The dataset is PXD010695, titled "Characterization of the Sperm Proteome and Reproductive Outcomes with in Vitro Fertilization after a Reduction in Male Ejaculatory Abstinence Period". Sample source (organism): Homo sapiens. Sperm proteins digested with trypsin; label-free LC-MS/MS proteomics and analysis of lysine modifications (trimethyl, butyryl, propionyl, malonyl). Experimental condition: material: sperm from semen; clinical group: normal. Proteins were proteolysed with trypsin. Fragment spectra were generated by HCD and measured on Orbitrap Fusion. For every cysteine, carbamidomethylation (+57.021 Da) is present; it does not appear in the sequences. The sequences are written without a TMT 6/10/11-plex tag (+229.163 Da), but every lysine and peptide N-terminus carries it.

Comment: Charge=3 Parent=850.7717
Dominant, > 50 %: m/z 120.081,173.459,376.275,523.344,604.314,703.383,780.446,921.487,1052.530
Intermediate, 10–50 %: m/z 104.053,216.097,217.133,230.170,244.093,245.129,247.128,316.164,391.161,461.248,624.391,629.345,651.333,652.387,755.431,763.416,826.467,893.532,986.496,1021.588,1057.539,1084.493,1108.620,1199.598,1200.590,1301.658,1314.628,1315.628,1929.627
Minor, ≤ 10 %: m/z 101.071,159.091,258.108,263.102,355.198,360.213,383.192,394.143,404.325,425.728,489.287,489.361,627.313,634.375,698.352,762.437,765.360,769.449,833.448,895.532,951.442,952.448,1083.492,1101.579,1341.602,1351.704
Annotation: 101.07: imm(Q), 104.05: imm(M), 120.08: imm(F), 216.10: int. QS, 230.17: intact tag, 244.09: int. DQ, 258.11: int. QE, 263.10: int. FD, 376.28: y1, 391.16: int. FDQ, 394.14: int. MFD, 489.29: b3, 523.34: y2, 604.31: b4, 634.38: y3-H2O, 652.39: y3, 703.38: b5, 762.44: y4-H2O, 763.42: y4-NH3, 780.45: y4, 893.53: y5, 921.49: b7, 1021.59: y6, 1052.53: b8, 1108.62: y7, 1199.60: b9, 1314.63: b10, 1315.63: b10 13C, 1351.70: y9
Best hit: ATSN(+0.98)VFAMFDQSQIQEFK 99%
Calculated mass: 2549.2878 Da; Mass error: +2.2 ppm; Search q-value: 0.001; Measured neutral mass: 2549.293 Da